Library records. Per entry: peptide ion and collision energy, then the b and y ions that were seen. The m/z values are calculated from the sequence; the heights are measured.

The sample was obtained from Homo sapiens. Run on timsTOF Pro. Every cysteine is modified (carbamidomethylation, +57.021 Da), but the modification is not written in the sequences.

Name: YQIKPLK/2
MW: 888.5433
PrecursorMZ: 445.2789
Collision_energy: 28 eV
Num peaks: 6
292.129 67 b2
357.250 97 y3
485.345 91 y4
598.429 81 y5
630.361 100 b5
726.487 44 y6

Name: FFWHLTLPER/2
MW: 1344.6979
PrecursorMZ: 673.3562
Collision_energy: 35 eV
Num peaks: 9
401.214 55 y3
514.298 55 y4
615.346 37 y5
618.282 31 b4
728.430 53 y6
731.366 24 b5
865.489 100 y7
1051.568 15 y8
1198.637 25 y9

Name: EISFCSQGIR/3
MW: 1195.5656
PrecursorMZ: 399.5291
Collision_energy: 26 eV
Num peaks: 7
288.203 86 y2
330.166 98 b3
345.224 100 y3
434.211 76 y7++
473.283 85 y4
477.727 9 y8++
637.265 84 b5

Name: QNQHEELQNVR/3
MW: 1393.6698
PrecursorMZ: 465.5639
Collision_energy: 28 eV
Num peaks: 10
388.230 38 y3
440.201 57 b7++
512.762 70 y8++
516.289 70 y4
629.373 48 y5
633.813 46 y10++
758.416 46 y6
766.311 61 b6
879.396 50 b7
887.458 100 y7

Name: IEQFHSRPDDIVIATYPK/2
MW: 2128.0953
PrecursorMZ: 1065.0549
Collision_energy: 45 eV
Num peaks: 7
407.229 87 y3
518.261 59 b4
579.314 71 y5
904.550 55 y8
1019.577 100 y9
1110.533 66 b9
1225.560 61 b10

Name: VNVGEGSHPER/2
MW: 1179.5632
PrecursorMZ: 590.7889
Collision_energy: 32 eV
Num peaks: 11
214.119 34 b2
313.187 27 b3
401.214 100 y3
538.273 24 y4
625.305 64 y5
682.327 93 y6
780.363 20 b8
811.369 27 y7
868.391 82 y8
967.459 22 y9
1081.502 61 y10

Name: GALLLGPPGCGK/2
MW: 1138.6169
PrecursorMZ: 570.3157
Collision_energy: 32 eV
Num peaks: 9
355.234 37 b4
364.165 29 y3
518.239 100 y5
525.340 26 b6
615.292 43 y6
672.313 64 y7
719.445 4 b8
785.397 55 y8
898.482 18 y9

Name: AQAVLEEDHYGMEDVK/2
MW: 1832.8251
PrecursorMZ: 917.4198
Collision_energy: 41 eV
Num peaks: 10
271.140 67 b3
490.251 53 y4
612.335 56 b6
741.378 33 b7
841.376 65 y7
978.435 66 y8
993.464 72 b9
1351.547 56 y11
1464.631 100 y12
1588.658 82 b14

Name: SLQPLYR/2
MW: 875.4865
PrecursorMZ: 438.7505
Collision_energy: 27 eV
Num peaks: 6
329.182 42 b3
338.182 55 y2
451.266 33 y3
548.319 100 y4
676.378 68 y5
789.462 51 y6

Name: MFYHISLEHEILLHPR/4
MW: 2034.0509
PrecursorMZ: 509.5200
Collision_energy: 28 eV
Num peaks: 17
272.172 76 y2
409.231 87 y3
507.796 100 y8++
522.315 74 y4
579.774 53 b9++
635.399 75 y5
644.295 89 b10++
672.375 100 y11++
692.323 38 b5
700.837 77 b11++
728.917 92 y12++
748.483 67 y6
757.379 89 b12++
779.354 46 b6
877.525 45 y7
1014.584 59 y8
1143.627 37 y9

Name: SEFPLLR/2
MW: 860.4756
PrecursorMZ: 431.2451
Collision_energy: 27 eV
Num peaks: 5
288.203 54 y2
401.287 100 y3
498.340 55 y4
645.408 63 y5
774.451 58 y6